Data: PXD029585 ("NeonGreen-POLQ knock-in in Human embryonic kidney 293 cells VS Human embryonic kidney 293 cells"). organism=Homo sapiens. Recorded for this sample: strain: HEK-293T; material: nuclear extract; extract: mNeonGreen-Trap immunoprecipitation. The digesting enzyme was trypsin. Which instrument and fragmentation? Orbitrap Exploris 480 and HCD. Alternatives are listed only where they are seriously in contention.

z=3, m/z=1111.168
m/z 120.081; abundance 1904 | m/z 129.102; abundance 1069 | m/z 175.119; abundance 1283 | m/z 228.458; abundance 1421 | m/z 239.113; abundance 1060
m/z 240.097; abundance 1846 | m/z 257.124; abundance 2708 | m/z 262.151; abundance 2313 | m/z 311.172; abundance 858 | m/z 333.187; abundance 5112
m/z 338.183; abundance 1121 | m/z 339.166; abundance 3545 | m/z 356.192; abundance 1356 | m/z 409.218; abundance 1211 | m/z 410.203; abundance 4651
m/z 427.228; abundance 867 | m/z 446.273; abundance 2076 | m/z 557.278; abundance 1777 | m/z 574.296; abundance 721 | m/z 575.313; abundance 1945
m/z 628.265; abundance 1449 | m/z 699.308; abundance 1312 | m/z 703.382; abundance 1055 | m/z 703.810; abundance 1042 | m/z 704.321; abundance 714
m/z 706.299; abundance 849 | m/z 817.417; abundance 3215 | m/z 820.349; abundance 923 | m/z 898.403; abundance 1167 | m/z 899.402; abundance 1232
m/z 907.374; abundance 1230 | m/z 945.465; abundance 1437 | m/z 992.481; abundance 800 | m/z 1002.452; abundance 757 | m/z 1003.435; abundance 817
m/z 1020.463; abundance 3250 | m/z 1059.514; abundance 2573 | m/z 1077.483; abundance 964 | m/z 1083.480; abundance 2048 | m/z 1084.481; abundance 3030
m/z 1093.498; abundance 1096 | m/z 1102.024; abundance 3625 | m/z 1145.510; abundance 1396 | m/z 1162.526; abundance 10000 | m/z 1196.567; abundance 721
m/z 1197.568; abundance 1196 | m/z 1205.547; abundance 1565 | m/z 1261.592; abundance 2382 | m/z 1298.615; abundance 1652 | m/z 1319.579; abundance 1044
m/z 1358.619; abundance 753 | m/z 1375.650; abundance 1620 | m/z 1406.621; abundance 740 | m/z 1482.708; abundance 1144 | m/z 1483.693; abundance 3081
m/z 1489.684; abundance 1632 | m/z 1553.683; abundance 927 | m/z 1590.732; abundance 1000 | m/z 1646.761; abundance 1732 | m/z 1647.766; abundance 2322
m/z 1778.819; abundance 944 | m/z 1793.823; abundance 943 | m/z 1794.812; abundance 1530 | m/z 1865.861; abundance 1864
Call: KFDEGENSLGQNSFSTTNNVCNQNQEIASR
Confidence in the match: high
Calculated mass: 3330.4807 Da
Intensity explained: 51%
Bond coverage: 23 of 29
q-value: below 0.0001
Protein match: Membrane-bound glycerophospholipid O-acyltransferase 2 (MBOAT2, Q6ZWT7)
Protein positions: 485-514
Species: Homo sapiens
Order taken from the database: K1-E6, S15-T16
Matched peaks: 175.119 y1 +R | 262.151 y2 +S | 333.187 y3 +A | 446.273 y4 +I | 575.313 y5 +E | 703.382 y6 +Q | 817.417 y7 +N | 409.218 y7++ | 945.465 y8 +Q | 1059.514 y9 +N | 1162.526 y10 +C | 1261.592 y11 +V | 1375.650 y12 +N | 1489.684 y13 +N | 1590.732 y14 +T | 1778.819 y16 +ST | 706.299 b6 | 820.349 b7 +N | 907.374 b8 +S | 1020.463 b9 +L | 1077.483 b10 +G | 1205.547 b11 +Q | 1319.579 b12 +N | 1406.621 b13 +S | 703.810 b13++ | 1553.683 b14 +F | 1145.510 y10-NH3 | 1358.619 y12-NH3 | 1002.452 b9-H2O | 1003.435 b9-NH3 | 120.081 imm(F)
Probably co-isolated: QQVAFYGQTLGQAQAHSQEQ, charge 2, m/z 1110.03; its peaks: 257.124 b2 | 356.192 b3 | 427.228 b4 | 574.296 b5 | 628.265 y5 | 699.308 y6 | 898.403 y8 | 1083.480 y10 | 1196.567 y11